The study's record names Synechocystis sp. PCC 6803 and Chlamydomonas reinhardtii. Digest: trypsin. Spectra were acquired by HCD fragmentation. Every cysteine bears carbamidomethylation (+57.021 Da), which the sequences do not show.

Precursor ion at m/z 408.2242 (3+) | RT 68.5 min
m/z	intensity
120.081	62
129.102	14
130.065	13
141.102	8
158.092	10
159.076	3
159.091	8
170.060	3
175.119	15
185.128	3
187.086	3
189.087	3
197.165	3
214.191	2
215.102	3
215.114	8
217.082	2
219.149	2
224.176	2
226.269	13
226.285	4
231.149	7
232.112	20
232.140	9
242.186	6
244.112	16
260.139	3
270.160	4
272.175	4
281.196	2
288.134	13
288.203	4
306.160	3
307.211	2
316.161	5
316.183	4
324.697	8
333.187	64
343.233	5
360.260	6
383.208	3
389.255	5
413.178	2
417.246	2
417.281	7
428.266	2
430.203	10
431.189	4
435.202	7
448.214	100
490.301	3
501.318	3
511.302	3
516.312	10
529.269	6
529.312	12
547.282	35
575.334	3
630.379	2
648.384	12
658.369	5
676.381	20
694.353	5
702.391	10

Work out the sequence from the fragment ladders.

The precursor's neutral mass is 1221.651 Da, given m/z 408.2242 and charge 3+.

Start at 19.018 (water plus a proton) and follow the y series from the C-terminus:
y1 175.119: +156.101 = R
y2 232.140: +57.021 = G
y3 333.187: +101.047 = T
y4 448.214: +115.027 = D
y5 547.282: +99.068 = V
y6 694.353: +147.071 = F
From the last y ion to the intact peptide (MH+): 528.31 = residues not identified by this step

In the b series, reading runs from the N-terminus and begins at a proton (1.007):
b2 242.186: +241.179 = a gap that may be K + L/I (this step gives no order)
b3 343.233: +101.047 = T
b4 529.312: +186.079 = W
b5 676.381: +147.069 = F

These steps get as far as [gap 241.179]TWFVDTGR, leaving the gaps open.

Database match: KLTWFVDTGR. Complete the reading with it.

The gap of 241.179 is KL, calculated 241.179.
Total: 1221.651 Da calculated, 1221.651 Da from the precursor.

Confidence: 99%
Labelled peaks: 175.119 is y1, 232.140 is y2, 333.187 is y3, 448.214 is y4, 547.282 is y5, 694.353 is y6, 242.186 is b2, 343.233 is b3, 529.312 is b4, 676.381 is b5, 158.092 is y1-17, 215.114 is y2-17, 316.161 is y3-17, 430.203 is y4-18, 431.189 is y4-17, 529.269 is y5-18, 224.176 is b2-18, 511.302 is b4-18, 658.369 is b5-18, 214.191 is a2, 501.318 is a4, 648.384 is a5, 159.076 is internal TG, 189.087 is internal DT-28, 215.102 is internal VD, 217.082 is internal DT, 260.139 is internal TW-28, 288.134 is internal TW, 435.202 is internal TWF, 120.081 is imm(F), 159.091 is imm(W)